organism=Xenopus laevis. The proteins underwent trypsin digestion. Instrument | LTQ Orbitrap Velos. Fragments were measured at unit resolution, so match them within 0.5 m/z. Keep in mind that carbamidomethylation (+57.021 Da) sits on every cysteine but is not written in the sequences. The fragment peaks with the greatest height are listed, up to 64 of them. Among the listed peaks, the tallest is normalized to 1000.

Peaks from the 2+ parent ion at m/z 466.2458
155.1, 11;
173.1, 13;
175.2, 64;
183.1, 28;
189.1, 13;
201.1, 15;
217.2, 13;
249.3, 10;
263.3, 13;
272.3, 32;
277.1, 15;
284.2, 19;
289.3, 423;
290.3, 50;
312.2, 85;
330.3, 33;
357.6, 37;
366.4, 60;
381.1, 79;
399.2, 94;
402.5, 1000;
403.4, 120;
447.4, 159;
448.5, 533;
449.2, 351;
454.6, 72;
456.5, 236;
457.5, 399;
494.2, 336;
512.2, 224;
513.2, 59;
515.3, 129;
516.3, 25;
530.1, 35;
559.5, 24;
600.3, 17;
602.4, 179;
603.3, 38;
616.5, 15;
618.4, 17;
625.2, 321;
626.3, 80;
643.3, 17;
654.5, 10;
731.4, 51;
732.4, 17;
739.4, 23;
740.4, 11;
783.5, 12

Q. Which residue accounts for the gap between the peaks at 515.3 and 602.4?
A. The separation is 87.1, consistent with serine (S) at residue mass 87.0.

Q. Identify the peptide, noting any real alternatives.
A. EAESLLNR 99%

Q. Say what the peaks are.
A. 175.2 (y1), 183.1 (b2-18), 272.3 (y2-17), 289.3 (y2), 312.2 (b3-18), 330.3 (b3), 366.4 (y6^2), 399.2 (b4-18), 402.5 (y3), 403.4 (y3 isotope), 457.5 (p-18^2), 512.2 (b5-18), 513.2 (b5-18 isotope), 515.3 (y4), 516.3 (y4 isotope), 530.1 (b5), 602.4 (y5), 603.3 (y5 isotope), 625.2 (b6-18), 626.3 (b6-18 isotope), 731.4 (y6), 732.4 (y6 isotope), 739.4 (b7-18)

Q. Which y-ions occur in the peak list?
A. y1, y2, y3, y4, y5 and y6.

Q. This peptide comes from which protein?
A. G-rich sequence factor 1 isoform X1 (grsf1.L, A0A8J1LUL8), residues 231 to 238; number of other genes with the same peptide: 3.

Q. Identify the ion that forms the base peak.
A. The ion observed at m/z 402.5 is y3. It represents the last 3 residues (LNR), charge 1+.

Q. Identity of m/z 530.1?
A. Identity of m/z 530.1: b5 - the first 5 residues (EAESL), charge 1+.